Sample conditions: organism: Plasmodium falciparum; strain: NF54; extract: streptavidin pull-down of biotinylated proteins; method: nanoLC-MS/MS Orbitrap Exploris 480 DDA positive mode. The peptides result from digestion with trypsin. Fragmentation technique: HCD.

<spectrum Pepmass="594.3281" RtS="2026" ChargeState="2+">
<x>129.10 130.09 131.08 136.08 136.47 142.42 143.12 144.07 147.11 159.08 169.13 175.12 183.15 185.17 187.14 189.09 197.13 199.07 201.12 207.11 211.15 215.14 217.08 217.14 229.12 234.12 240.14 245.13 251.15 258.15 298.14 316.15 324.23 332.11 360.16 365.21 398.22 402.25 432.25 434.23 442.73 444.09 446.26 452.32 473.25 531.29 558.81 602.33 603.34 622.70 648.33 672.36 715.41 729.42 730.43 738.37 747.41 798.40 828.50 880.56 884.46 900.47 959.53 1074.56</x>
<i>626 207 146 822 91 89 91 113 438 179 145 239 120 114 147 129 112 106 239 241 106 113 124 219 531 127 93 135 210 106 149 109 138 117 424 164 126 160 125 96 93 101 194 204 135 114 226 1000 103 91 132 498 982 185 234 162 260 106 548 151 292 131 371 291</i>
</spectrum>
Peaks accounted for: {"175.12": "y1", "402.25": "y3", "531.29": "y4", "602.33": "y5", "715.41": "y6", "828.50": "y7", "959.53": "y8", "1074.56": "y9", "229.12": "b2", "360.16": "b3", "473.25": "b4", "201.12": "a2"}
ID: IDMLLAENLR 0.99
Mods: none
Molecular formula: C51H90N14O16S
Theoretical neutral mass: 1186.6380 Da
Mass error: +3.1 ppm
Matched intensity: 35%
Cleavages seen: 8 of 9
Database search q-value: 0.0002